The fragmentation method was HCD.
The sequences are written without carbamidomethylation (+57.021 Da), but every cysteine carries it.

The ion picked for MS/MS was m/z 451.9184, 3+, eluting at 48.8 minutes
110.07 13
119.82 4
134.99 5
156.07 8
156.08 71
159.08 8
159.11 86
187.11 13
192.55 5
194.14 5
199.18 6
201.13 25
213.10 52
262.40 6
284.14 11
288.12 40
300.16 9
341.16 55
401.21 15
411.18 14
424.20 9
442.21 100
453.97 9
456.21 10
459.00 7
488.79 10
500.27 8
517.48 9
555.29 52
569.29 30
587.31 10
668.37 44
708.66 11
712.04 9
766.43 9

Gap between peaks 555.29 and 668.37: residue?
The gap equals 113.08 and corresponds to leucine or isoleucine (L/I), which has a residue mass of 113.08.

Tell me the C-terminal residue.
Histidine, H.

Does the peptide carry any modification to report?
Modifications to report: none.

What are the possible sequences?
* SVTGEIVLITGAGH - 0.99

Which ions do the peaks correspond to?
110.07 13 immonium H
119.82 4 n/a
134.99 5 n/a
156.07 8 n/a
156.08 71 y1
159.08 8 int TG
159.11 86 a2
187.11 13 b2
192.55 5 n/a
194.14 5 n/a
199.18 6 n/a
201.13 25 int VT
213.10 52 y2
262.40 6 n/a
284.14 11 y3
288.12 40 int TGE
300.16 9 n/a
341.16 55 y4
401.21 15 int TGEI
411.18 14 n/a
424.20 9 y5-H2O
442.21 100 y5
453.97 9 n/a
456.21 10 b5-H2O
459.00 7 n/a
488.79 10 n/a
500.27 8 n/a
517.48 9 n/a
555.29 52 y6
569.29 30 b6-H2O
587.31 10 b6
668.37 44 y7
708.66 11 n/a
712.04 9 n/a
766.43 9 n/a

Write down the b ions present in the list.
b2 and b6.

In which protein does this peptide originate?
Estradiol 17-beta-dehydrogenase 11 (HSD17B11, Q8NBQ5), residues 33 to 46.

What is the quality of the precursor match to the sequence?
The calculated m/z is 451.9173, so the error is +2.5 ppm.